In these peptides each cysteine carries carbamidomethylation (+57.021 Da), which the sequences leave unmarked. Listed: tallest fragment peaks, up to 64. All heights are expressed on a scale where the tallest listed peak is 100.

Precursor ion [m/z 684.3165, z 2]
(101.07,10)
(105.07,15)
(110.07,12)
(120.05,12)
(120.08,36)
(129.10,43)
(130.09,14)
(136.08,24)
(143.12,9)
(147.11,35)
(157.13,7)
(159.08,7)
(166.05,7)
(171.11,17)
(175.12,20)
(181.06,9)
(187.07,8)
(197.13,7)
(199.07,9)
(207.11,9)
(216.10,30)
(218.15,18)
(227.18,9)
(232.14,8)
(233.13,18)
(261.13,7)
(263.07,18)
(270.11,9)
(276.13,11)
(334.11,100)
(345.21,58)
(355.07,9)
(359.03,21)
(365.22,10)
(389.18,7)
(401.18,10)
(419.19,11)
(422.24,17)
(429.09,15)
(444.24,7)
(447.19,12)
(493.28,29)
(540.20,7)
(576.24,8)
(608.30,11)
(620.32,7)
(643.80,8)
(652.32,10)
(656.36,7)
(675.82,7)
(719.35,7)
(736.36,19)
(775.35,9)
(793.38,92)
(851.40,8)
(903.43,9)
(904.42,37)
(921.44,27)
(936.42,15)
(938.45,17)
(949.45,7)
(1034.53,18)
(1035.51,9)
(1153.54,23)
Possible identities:
1) ADM(+15.99)LQGGADAGFAK (confident)
Modifications: oxidation on M3
Chemical formula: C57H90N16O21S
Precursor mass error: -0.2 ppm
Explained intensity: 58%
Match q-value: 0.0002
From protein: ATP-citrate synthase (Esi_0175_0014, D7FN48)
Protein positions: 36-49
Measured neutral mass: 1366.618 Da
Ion assignments:
(101.07,10) imm. Q
(105.07,15) n/a
(110.07,12) n/a
(120.05,12) n/a
(120.08,36) imm. F
(129.10,43) y1-H2O
(130.09,14) y1-NH3
(136.08,24) n/a
(143.12,9) n/a
(147.11,35) y1
(157.13,7) n/a
(159.08,7) a2
(166.05,7) n/a
(171.11,17) n/a
(175.12,20) n/a
(181.06,9) n/a
(187.07,8) b2
(197.13,7) n/a
(199.07,9) n/a
(207.11,9) n/a
(216.10,30) n/a
(218.15,18) y2
(227.18,9) n/a
(232.14,8) n/a
(233.13,18) int(M(+15.99)L-CO)
(261.13,7) int(M(+15.99)L)
(263.07,18) int(DM(+15.99))
(270.11,9) b3-CH4SO
(276.13,11) int(AGF)
(334.11,100) b3
(345.21,58) n/a
(355.07,9) n/a
(359.03,21) n/a
(365.22,10) y3
(389.18,7) n/a
(401.18,10) n/a
(419.19,11) a4
(422.24,17) y4
(429.09,15) n/a
(444.24,7) n/a
(447.19,12) b4
(493.28,29) y5
(540.20,7) n/a
(576.24,8) n/a
(608.30,11) y6
(620.32,7) n/a
(643.80,8) n/a
(652.32,10) parent-CH4SO(2+)
(656.36,7) n/a
(675.82,7) n/a
(719.35,7) n/a
(736.36,19) y8
(775.35,9) n/a
(793.38,92) y9
(851.40,8) n/a
(903.43,9) y10-H2O
(904.42,37) y10-NH3
(921.44,27) y10
(936.42,15) n/a
(938.45,17) n/a
(949.45,7) n/a
(1034.53,18) y11
(1035.51,9) n/a
(1153.54,23) n/a

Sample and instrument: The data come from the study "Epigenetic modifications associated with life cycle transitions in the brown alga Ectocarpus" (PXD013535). Sample organism: Ectocarpus siliculosus. Conditions of this sample: strain: Ec32; material: histones from isolated nuclei; extract: acid-extracted histones, SDS-PAGE gel band, protease digest. Digestion enzyme: trypsin. How were the spectra acquired? On Q Exactive HF-X, using HCD.